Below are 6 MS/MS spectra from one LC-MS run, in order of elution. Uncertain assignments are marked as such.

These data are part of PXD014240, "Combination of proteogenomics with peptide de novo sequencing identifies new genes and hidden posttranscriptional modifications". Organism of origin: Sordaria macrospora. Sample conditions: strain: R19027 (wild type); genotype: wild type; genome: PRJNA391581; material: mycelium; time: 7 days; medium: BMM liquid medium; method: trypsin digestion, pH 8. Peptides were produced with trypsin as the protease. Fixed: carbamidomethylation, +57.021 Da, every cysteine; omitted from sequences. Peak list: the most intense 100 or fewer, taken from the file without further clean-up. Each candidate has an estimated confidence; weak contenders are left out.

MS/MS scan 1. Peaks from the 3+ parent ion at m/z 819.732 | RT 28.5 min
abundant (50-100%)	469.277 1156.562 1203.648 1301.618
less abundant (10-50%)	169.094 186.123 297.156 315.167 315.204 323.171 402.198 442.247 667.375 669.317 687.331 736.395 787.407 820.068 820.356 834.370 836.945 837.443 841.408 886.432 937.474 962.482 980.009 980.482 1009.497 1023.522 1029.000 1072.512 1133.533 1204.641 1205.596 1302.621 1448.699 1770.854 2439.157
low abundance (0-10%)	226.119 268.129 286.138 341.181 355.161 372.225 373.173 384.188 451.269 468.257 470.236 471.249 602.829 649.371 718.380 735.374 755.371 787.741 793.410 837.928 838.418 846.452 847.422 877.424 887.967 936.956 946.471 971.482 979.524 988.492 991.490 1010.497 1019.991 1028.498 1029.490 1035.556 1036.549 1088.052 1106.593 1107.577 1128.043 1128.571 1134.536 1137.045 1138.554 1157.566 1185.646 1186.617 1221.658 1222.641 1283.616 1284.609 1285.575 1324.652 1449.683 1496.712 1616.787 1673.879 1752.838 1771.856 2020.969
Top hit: GKESPSTPGPAFPAGNKS(ph)PTPGPAK
Estimated probability: 98%
Marked peaks: b2-NH3 = 169.094; b2 = 186.123; int. GPA = 226.119; int. PST-H2O = 268.129; int. PST = 286.138; b3-H2O = 297.156; b3 = 315.167; y3 = 315.204; int. PGPA = 323.171; y4 = 372.225; int. SPST = 373.173; b4-H2O = 384.188; b4 = 402.198; int. PAGNK = 468.257; y5 = 469.277; int. PGPAF = 470.236; y7-H2O = 649.371; y7 = 667.375; b7-H2O = 669.317; b7 = 687.331; y8-H3PO4 = 736.395; y8 = 834.370; y18-H3PO4^2+ = 836.945; b9 = 841.408; y18-NH3^2+ = 877.424; y9 = 962.482; y21-H3PO4^2+ = 979.524; b11-H2O = 991.490; b11 = 1009.497; b11 isotope = 1010.497; y21-NH3^2+ = 1019.991; y21^2+ = 1028.498; y11-H3PO4 = 1035.556; y12-H3PO4 = 1106.593; a12 = 1128.571; y11 = 1133.533; y11 isotope = 1134.536; b12-H2O = 1138.554; b12 = 1156.562; b12 isotope = 1157.566; y13-H3PO4 = 1203.648; y13-H3PO4 isotope = 1204.641; y13-H2O = 1283.616; y13-NH3 = 1284.609; y13 = 1301.618; y13 isotope = 1302.621; b14 = 1324.652; y14 = 1448.699; y16 = 1616.787; y18-H2O = 1752.838; y18 = 1770.854; y18 isotope = 1771.856

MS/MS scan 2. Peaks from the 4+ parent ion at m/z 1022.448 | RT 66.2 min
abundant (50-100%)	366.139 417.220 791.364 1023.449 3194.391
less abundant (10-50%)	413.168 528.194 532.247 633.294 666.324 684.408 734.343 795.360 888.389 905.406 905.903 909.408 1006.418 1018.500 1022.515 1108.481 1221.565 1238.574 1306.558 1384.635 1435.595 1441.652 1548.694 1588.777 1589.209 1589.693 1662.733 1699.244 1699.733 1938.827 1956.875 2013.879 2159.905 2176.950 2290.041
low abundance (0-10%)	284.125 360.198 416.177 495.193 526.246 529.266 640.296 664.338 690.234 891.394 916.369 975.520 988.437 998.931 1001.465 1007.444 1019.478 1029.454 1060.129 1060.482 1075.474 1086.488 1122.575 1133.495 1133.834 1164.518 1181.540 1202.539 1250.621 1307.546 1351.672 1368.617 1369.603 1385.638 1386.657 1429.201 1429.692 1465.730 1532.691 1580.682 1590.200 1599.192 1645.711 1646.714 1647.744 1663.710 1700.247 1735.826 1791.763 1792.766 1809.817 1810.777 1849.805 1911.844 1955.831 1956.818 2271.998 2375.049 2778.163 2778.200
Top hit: none found

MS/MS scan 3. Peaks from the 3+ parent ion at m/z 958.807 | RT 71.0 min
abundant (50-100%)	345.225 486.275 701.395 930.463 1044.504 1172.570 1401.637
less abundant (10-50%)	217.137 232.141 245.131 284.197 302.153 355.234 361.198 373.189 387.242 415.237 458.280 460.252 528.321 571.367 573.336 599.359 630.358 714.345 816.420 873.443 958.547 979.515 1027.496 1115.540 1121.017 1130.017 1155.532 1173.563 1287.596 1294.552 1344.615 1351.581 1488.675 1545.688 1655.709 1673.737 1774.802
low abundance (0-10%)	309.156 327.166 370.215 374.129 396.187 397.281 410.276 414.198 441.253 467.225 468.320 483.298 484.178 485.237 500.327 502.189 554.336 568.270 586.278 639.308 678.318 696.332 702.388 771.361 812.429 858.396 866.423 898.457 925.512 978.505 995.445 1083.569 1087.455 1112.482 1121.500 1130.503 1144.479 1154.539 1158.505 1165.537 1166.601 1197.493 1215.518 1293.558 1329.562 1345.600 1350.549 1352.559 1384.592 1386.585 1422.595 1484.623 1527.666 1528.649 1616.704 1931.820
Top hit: IMGIIAP(ox)ASASATGAGSGGDGANGGDAGLDLGR with an M+1 precursor
Estimated probability: 90%
Marked peaks: a2 = 217.137; y2 = 232.141; b2 = 245.131; int. GII = 284.197; b3 = 302.153; y3 = 345.225; int. GIIA = 355.234; a4 = 387.242; b4 = 415.237; y4 = 460.252; a5 = 500.327; b5 = 528.321; a6 = 571.367; y5 = 573.336; b6 = 599.359; y6 = 630.358; y7 = 701.395; y8 = 816.420; y9 = 873.443; y10 = 930.463; y11 = 1044.504; y12 = 1115.540; y13-NH3 = 1155.532; y13 = 1172.570; y13 isotope = 1173.563; y14 = 1287.596; y15 = 1344.615; y16 = 1401.637; y17 = 1488.675; y18-H2O = 1527.666; y18-NH3 = 1528.649; y18 = 1545.688; y20 = 1673.737; y21 = 1774.802

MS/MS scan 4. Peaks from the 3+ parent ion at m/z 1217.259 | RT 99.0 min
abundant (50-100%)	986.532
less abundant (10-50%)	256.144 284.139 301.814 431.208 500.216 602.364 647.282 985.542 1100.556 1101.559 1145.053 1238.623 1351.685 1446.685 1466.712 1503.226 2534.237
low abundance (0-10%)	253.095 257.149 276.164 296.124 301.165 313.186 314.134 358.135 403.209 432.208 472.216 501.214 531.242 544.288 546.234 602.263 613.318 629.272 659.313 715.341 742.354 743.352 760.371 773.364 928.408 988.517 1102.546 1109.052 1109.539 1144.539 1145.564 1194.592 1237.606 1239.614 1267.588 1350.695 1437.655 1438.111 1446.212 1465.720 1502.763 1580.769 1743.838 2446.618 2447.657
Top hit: DTPWFINNQFVASSATQYIDLHDPATN(deam)NLVTR
Estimated probability: 35%
Not ruled out: DTPWFINNQFVASSATQ(deam)YIDLHDPATNNLVTR - 35%
The fragments leave the site open.
Marked peaks (top candidate): int. HD = 253.095; int. PW-CO = 256.144; int. PW-CO isotope = 257.149; y2 = 276.164; int. PW = 284.139; b3-H2O = 296.124; b3 = 314.134; int. PWF = 431.208; int. PWF isotope = 432.208; a4 = 472.216; b4 = 500.216; int. PWFI = 544.288; y5 = 602.364; b5-H2O = 629.272; b5 = 647.282; b6-H2O = 742.354; b6-H2O isotope = 743.352; b6 = 760.371; y9 = 986.532; y20^2+ = 1109.052; y21^2+ = 1144.539; y11 = 1238.623; y12 = 1351.685; y13 = 1466.712; y23 = 2534.237

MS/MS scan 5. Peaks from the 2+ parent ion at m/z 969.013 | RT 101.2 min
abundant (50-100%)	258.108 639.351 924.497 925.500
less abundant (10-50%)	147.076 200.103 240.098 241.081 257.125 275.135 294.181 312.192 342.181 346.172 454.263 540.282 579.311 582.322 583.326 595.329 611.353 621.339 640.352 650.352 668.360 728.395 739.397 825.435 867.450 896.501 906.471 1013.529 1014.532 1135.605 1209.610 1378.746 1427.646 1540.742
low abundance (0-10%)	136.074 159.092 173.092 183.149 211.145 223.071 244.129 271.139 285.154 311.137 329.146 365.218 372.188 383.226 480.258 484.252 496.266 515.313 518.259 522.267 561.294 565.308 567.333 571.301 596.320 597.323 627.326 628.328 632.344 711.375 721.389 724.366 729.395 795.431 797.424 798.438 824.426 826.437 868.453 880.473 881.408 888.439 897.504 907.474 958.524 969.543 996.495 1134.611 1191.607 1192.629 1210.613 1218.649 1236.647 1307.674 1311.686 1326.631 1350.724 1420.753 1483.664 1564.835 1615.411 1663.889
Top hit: WVPPFPTVPSTPLTAAQQ
Estimated probability: 99%
Marked peaks: y1 = 147.076; imm(W) = 159.092; int. TAA = 244.129; y2-H2O = 257.125; y2-NH3 = 258.108; int. AAQ = 271.139; y2 = 275.135; int. VPP = 294.181; int. TPL = 312.192; y3-NH3 = 329.146; int. PPF = 342.181; y3 = 346.172; int. TAAQ = 372.188; int. PLTA = 383.226; int. PLTAA = 454.263; b4 = 480.258; y5 = 518.259; int. PPFPT = 540.282; int. PLTAAQ = 582.322; int. PSTPLT = 597.323; b5 = 627.326; b5 isotope = 628.328; int. PPFPTV = 639.351; int. PPFPTV isotope = 640.352; y7-NH3 = 711.375; y7 = 728.395; y7 isotope = 729.395; b7 = 825.435; b7 isotope = 826.437; a8 = 896.501; a8 isotope = 897.504; b8-H2O = 906.471; b8-H2O isotope = 907.474; b8 = 924.497; b8 isotope = 925.500; y10-NH3 = 996.495; y10 = 1013.529; y10 isotope = 1014.532; b11-H2O = 1191.607; b11 = 1209.610; b11 isotope = 1210.613

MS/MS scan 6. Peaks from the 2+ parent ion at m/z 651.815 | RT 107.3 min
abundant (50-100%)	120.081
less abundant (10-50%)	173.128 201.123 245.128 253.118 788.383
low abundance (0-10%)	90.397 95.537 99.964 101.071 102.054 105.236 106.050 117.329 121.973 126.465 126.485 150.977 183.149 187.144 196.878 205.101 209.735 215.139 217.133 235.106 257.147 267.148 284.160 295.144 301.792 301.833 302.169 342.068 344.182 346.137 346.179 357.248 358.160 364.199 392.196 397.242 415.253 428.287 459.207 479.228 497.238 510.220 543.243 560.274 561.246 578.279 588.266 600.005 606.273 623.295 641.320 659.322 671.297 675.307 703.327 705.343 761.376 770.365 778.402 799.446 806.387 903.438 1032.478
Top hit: TVTLEDFPFFS
Estimated probability: 99%
Marked peaks: imm(E) = 102.054; y1 = 106.050; imm(F) = 120.081; a2 = 173.128; int. TL-CO = 187.144; b2 = 201.123; int. TL = 215.139; int. FP-CO = 217.133; y2-H2O = 235.106; int. FP = 245.128; y2 = 253.118; int. FF-CO = 267.148; b3-H2O = 284.160; int. FF = 295.144; b3 = 302.169; int. TLE = 344.182; int. LED = 358.160; int. FPF = 392.196; b4-H2O = 397.242; b4 = 415.253; int. TLED = 459.207; y4-H2O = 479.228; y4 = 497.238; b6-H2O = 641.320; b6 = 659.322; b7-H2O = 788.383; b7 = 806.387; b8 = 903.438